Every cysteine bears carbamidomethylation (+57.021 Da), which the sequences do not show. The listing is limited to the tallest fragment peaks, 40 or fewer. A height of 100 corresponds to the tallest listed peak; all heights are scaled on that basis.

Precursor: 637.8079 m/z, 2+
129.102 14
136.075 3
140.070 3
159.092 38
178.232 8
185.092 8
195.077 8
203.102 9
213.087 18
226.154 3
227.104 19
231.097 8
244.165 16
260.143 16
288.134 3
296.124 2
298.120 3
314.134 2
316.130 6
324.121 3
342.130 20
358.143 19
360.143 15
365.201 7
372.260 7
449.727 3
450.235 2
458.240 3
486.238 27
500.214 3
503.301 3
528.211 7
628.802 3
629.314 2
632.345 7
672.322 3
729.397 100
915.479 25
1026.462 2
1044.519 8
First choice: ETEWPEMKPK
Confidence in the match: 99%
Mods: none
Elemental formula: C57H87N13O18S
Error: -0.0 ppm
Cleavages seen: 7 of 9
Protein's organism: Trichoplusia ni
Specificity: one end was not made by the enzyme
Peak identities:
ion	m/z
y1-H2O	129.102
imm. W	159.092
a2	203.102
b2-H2O	213.087
y2-H2O	226.154
internal PE	227.104
b2	231.097
y2	244.165
internal MK	260.143
internal EW-CO	288.134
internal EW-H2O	298.120
internal EW	316.130
b3-H2O	342.130
internal PEM	358.143
b3	360.143
y6++	365.201
y3	372.260
y7-NH3++	449.727
y7++	458.240
internal PEMK	486.238
y4	503.301
b4-H2O	528.211
p-H2O++	628.802
y5	632.345
y6	729.397
y7	915.479
y8	1044.519

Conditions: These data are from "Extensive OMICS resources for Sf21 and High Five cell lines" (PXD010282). Species listed for the study: Spodoptera frugiperda and Trichoplusia ni. Experimental condition: strain: High Five; material: cells; extract: tryptic peptides, high pH reversed-phase prefractionated; method: MaxQuant Andromeda peak list, HCD FTMS. The sample was digested using trypsin. Fragments with a clear isotope pattern were recalculated as singly charged ions.